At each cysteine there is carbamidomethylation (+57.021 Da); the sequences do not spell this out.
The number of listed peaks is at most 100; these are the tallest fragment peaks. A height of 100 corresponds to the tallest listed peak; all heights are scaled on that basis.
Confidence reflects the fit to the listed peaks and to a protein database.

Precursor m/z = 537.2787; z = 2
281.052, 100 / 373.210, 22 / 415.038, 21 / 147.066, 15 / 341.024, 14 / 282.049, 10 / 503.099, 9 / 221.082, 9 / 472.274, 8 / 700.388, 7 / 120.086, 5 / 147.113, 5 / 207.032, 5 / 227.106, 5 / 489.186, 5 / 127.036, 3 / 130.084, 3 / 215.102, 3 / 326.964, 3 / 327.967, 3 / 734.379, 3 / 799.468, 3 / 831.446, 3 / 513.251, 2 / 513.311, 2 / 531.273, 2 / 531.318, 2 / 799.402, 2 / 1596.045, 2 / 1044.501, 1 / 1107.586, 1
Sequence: [-17.0265]-QYVDIVPEK 0.99
PTMs: cyclisation to pyroglutamate on the N-terminus | Elemental formula: C50H76N10O16 | Precursor error: -1.1 ppm | Explained intensity: 18% | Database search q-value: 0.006 | Protein: RNA helicase (LOC101507535, A0A1S2XBK1) | Stretches of unproven order: Q1-Y2, D4-I5, P7-E8
Ions assigned:
y1: 147.113
y3: 373.210
y4: 472.274
y6: 700.388
y7: 799.468
y1-17: 130.084

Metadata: The sample comes from Cicer arietinum. Proteolytic enzyme: trypsin. Acquisition was done on TripleTOF 6600.